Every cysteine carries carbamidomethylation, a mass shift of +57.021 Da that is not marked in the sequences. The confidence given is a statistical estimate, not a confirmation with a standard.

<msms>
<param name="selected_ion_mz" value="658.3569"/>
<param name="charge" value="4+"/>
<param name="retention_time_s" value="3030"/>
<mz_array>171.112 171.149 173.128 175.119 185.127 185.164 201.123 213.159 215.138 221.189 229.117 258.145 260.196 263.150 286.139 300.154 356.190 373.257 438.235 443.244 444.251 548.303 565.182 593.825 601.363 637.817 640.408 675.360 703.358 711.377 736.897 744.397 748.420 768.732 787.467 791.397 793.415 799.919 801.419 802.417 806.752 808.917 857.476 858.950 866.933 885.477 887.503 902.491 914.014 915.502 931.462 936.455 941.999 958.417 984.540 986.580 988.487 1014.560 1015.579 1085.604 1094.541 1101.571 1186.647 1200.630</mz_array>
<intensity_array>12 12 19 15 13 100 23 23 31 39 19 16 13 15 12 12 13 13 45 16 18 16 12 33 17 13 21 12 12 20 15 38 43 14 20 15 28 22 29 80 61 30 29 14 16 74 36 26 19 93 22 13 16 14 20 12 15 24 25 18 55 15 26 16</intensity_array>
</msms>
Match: VINDRFGIVEGLMTTVHSLTATQK
ID confidence: weak
Lower-ranked matches: VINDRFGIVEGLMTTVHSITATQK (weak)
The I/L forms fit the peaks equally well.
Observed mass: 2629.398 Da
Peaks accounted for for the first candidate: int(GI) (171.112); int(TV-28) (173.128); a2 (185.164); int(TV) (201.123); b2 (213.159); int(LT) (215.138); int(VE) (229.117); y2-17 (258.145); int(VEG) (286.139); int(EGL) (300.154); y8(2+) (443.244); y5 (548.303); y11(2+) (593.825); y14(2+) (744.397); y7 (748.420); y21(3+) (768.732); y15-18(2+) (799.919); b7 (802.417); y22(3+) (806.752); y15(2+) (808.917); y8 (885.477); a8 (887.503); b8 (915.502); b17(2+) (941.999); y9 (984.540); a9 (986.580); b9 (1014.560); y10 (1085.604); y11 (1186.647); b11 (1200.630)

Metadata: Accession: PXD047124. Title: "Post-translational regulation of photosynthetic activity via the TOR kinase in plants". The sample was obtained from Nicotiana benthamiana. Sample conditions: material: leaf. The enzyme used for digestion was trypsin. Mass spectrometer: Q Exactive. Fragmentation method: HCD.